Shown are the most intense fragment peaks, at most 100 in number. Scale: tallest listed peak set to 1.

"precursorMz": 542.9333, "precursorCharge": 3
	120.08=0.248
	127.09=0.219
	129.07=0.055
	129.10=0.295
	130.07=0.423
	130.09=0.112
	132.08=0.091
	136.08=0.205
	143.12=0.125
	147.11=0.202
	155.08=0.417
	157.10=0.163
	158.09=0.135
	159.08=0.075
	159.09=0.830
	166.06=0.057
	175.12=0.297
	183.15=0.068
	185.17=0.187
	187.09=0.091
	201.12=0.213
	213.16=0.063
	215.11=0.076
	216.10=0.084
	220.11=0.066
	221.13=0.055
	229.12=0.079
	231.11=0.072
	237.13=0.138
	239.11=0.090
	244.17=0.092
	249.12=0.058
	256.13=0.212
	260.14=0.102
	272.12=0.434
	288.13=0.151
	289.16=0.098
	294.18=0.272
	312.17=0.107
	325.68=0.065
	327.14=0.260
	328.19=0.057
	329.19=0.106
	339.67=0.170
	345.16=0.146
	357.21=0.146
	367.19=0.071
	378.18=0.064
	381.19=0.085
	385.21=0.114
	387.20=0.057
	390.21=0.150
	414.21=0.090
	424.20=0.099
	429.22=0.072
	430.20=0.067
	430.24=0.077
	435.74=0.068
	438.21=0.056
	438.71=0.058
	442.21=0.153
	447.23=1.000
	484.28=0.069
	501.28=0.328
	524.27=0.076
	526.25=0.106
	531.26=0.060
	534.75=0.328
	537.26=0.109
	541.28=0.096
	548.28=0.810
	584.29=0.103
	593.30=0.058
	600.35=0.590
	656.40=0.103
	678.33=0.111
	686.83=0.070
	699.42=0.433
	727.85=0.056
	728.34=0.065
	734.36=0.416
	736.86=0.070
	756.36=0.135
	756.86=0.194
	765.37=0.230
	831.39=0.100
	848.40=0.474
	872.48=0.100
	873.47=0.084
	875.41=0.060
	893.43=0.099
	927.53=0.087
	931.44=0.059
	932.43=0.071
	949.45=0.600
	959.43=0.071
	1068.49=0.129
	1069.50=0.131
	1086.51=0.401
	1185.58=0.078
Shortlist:
#1 PGTWVHTNWTGTGGR (high)
Modifications: none
Formula: C72H103N23O21
Monoisotopic mass: 1625.7699 Da
Bonds covered: 13 of 14
Residues whose order the peaks leave open: none
Matched peaks:
- a2, 127.09
- b2, 155.08
- y1-NH3, 158.09
- int. GT, 159.08
- imm. W, 159.09
- y1, 175.12
- y2-NH3, 215.11
- int. TN, 216.10
- int. VH, 237.13
- int. HT, 239.11
- b3, 256.13
- int. TW-CO, 260.14
- int. TW, 288.13
- y3, 289.16
- int. GTW-H2O, 327.14
- b6^2, 339.67
- int. GTW, 345.16
- b7-H2O^2, 381.19
- int. TWV, 387.20
- y4, 390.21
- a4, 414.21
- y5-H2O, 429.22
- b8-H2O^2, 438.21
- b8-H2O^2 iso1, 438.71
- b4, 442.21
- y5, 447.23
- y10-H2O^2, 534.75
- precursor-NH3^3, 537.26
- b5, 541.28
- y6, 548.28
- y11-H2O^2, 584.29
- y11^2, 593.30
- b6, 678.33
- y13-H2O^2, 727.85
- y13-NH3^2, 728.34
- y7, 734.36
- y13^2, 736.86
- y14-H2O^2, 756.36
- y14-H2O^2 iso1, 756.86
- y14^2, 765.37
- y8, 848.40
- b8-H2O, 875.41
- b8, 893.43
- y9-H2O, 931.44
- y9, 949.45
- y10-H2O, 1068.49
- y10-H2O iso1, 1069.50
- y10, 1086.51
- y11, 1185.58

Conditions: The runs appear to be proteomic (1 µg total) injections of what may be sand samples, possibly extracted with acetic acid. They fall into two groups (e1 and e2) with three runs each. Proteins were subjected to digestion with trypsin. The experiment used HCD for fragmentation.